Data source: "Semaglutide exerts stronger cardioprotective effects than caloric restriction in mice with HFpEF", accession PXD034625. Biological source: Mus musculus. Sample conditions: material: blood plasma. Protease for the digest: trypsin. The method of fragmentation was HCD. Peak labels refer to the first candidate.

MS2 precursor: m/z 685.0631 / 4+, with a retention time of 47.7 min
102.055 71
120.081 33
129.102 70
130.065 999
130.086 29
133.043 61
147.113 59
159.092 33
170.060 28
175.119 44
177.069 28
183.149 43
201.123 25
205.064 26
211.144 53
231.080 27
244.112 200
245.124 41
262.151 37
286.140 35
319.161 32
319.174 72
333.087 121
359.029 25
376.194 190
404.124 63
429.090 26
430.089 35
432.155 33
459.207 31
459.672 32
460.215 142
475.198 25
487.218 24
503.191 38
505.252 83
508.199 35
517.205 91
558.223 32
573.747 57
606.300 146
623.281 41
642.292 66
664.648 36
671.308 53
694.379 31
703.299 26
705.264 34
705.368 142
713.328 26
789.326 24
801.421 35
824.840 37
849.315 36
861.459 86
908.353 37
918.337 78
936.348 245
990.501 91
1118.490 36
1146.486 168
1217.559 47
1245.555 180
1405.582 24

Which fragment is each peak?
m/z 936.348: b9
m/z 1245.555: b12
m/z 1146.486: b11
m/z 606.300: y5
m/z 705.368: y6
m/z 333.087: internal C[+57.0215]GD
m/z 517.205: b10^2
m/z 990.501: y9
m/z 861.459: y8
m/z 505.252: y4
m/z 918.337: b9-18
m/z 319.174: y3
m/z 102.055: imm. E
m/z 642.292: internal PLVC[+57.0215]GD
m/z 404.124: internal C[+57.0215]GDA
m/z 133.043: imm. C(cam)
m/z 573.747: b11^2
m/z 1217.559: a12
m/z 175.119: y1
m/z 623.281: b12^2
m/z 245.124: y2-17
m/z 908.353: a9
m/z 262.151: y2
m/z 824.840: b16^2
m/z 849.315: b8
m/z 1118.490: a11
m/z 508.199: b10-18^2
m/z 286.140: internal DAV
m/z 705.264: b6
m/z 432.155: internal VC[+57.0215]GD
m/z 159.092: imm. W
m/z 459.672: b9-18^2
m/z 703.299: b13^2
m/z 789.326: b15^2
m/z 1405.582: b13

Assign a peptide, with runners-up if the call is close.
DTC[+57.0215]RGDSGSPLVC[+57.0215]GDAVEGVVTWGSR (0.99)

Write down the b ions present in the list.
b6, b8, b9, b10, b11, b12, b13, b15 and b16.

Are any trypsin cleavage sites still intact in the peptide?
Count: 1. Location: after R4.

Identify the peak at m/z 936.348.
m/z 936.348 is labelled b9, which refers to the first 9 residues (DTCRGDSGS), charge 1+.